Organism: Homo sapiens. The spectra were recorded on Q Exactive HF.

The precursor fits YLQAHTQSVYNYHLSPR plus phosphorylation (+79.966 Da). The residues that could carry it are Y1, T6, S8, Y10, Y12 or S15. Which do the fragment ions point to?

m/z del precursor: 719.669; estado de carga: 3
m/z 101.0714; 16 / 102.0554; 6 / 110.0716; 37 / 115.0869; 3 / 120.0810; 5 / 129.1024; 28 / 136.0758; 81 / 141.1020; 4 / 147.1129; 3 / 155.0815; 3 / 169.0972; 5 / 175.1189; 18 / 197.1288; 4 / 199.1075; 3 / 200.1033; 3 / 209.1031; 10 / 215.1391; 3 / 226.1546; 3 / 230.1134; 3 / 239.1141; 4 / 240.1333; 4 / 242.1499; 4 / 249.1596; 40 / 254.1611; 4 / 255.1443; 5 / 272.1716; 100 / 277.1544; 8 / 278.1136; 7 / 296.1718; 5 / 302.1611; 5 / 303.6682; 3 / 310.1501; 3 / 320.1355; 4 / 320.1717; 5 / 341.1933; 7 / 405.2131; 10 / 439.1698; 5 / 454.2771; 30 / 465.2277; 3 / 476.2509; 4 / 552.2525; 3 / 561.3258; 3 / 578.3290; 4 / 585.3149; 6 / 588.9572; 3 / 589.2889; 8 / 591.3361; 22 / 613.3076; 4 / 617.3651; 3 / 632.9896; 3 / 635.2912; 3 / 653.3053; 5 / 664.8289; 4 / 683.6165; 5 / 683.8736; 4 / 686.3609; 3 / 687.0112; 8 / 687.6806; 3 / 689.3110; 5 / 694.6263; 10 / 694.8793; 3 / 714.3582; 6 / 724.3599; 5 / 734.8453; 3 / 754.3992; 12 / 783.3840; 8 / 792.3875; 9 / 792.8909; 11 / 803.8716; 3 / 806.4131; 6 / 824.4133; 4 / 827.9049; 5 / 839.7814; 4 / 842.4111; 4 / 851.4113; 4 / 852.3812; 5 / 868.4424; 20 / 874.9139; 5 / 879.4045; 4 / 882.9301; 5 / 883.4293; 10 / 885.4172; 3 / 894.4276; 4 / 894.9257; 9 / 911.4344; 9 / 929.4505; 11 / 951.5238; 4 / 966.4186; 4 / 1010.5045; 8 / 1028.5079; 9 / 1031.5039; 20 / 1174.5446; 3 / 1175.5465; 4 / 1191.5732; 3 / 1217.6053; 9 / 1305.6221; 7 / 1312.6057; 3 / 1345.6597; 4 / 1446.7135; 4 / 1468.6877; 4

YLQAHTQSVYNYHLS(ph)PR, modified at S15. With the modification on S15 there is a fit to y_3 at 439.1698, y_5 at 689.3110 and b_12 at 1468.6877; with it on Y12 there is not. y_3 at 439.1698, y_5 at 689.3110 and b_11 at 1305.6221 can be matched with the modification on S15, but not with it on Y10. Putting the modification on S15 matches b_8 at 929.4505, b_9 at 1028.5079 and b_11 at 1305.6221; putting it on S8 does not.

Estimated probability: 99%
Fragment ions:
  101.0714 imm. Q
  110.0716 imm. H
  136.0758 imm. Y
  175.1189 y_1
  200.1033 int(QA)
  209.1031 int(AH)
  230.1134 int(TQ)
  239.1141 int(HT)
  242.1499 int(LQ)
  249.1596 a_2
  254.1611 y_2-H2O
  255.1443 y_2-NH3
  272.1716 y_2
  277.1544 b_2
  278.1136 int(YN)
  296.1718 y_5-H3PO4^2
  310.1501 int(AHT)
  341.1933 y_3-H3PO4
  405.2131 b_3
  439.1698 y_3
  454.2771 y_4-H3PO4
  465.2277 b_8^2
  476.2509 b_4
  552.2525 y_4
  585.3149 a_5
  591.3361 y_5-H3PO4
  613.3076 b_5
  653.3053 b_11^2
  686.3609 a_6
  687.0112 parent-H3PO4^3
  689.3110 y_5
  714.3582 b_6
  734.8453 b_12^2
  754.3992 y_6-H3PO4
  792.3875 y_13-H3PO4^2
  792.8909 y_13-H3PO4^2 13C
  824.4133 b_7-H2O
  827.9049 y_14-H3PO4^2
  842.4111 b_7
  851.4113 b_14-NH3^2
  852.3812 y_6
  868.4424 y_7-H3PO4
  894.4276 b_15-H3PO4^2
  894.9257 b_15-H3PO4^2 13C
  911.4344 b_8-H2O
  929.4505 b_8
  966.4186 y_7
  1010.5045 b_9-H2O
  1028.5079 b_9
  1031.5039 y_8-H3PO4
  1174.5446 b_10-NH3
  1175.5465 b_10-NH3 13C
  1191.5732 b_10
  1217.6053 y_10-H3PO4
  1305.6221 b_11
  1345.6597 y_11-H3PO4
  1446.7135 y_12-H3PO4
  1468.6877 b_12